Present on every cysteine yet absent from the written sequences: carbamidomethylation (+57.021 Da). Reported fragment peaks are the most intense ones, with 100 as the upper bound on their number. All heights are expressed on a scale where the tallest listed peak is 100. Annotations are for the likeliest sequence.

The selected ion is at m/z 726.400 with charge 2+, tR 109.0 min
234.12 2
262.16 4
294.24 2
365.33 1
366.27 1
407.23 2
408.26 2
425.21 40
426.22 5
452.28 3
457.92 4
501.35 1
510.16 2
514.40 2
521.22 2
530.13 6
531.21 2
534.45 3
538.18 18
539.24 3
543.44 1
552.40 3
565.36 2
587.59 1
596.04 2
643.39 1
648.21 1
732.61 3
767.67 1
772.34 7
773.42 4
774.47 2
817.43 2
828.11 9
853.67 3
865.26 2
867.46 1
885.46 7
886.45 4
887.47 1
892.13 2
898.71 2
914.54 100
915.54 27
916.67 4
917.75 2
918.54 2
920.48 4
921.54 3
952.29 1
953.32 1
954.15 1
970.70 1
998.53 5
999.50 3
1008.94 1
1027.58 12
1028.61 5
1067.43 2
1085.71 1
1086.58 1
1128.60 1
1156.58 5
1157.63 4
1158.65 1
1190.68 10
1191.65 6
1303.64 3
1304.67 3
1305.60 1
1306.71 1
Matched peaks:
914.54 → y9
457.92 → y9++
1027.58 → y10 +I
1190.68 → y11 +Y
262.16 → b2 +NF
425.21 → b3 +Y
538.18 → b4 +I
407.23 → b3-H2O
426.22 → b3 iso1
539.24 → b4 iso1
915.54 → y9 iso1
1028.61 → y10 iso1
1191.65 → y11 iso1
Top candidate: NFYIPQSATVIAK 99%
PTMs: none | Matched intensity: 62% | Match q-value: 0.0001 | From protein: UDP-N-acetylglucosamine--N-acetylmuramyl-(pentapeptide) pyrophosphoryl-undecaprenol N-acetylglucosamine transferase (murG, Q6MIG1) | Stretches of unproven order: N1-F2, P5-K13

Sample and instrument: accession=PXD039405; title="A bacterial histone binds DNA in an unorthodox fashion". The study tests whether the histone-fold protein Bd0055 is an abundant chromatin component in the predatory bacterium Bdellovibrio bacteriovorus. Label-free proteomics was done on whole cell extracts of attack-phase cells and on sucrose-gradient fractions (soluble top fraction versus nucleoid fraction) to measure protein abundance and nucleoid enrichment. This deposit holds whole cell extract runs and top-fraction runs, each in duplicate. Conditions of this sample: organism: Bdellovibrio bacteriovorus; material: cells; extract: sucrose gradient top fraction (soluble cytosolic proteins); method: LTQ Orbitrap Velos, CID, 120 min stepped gradient. Enzyme used for proteolysis: trypsin. Fragmentation was done with CID. MS2 resolution: low (0.5 m/z tolerance).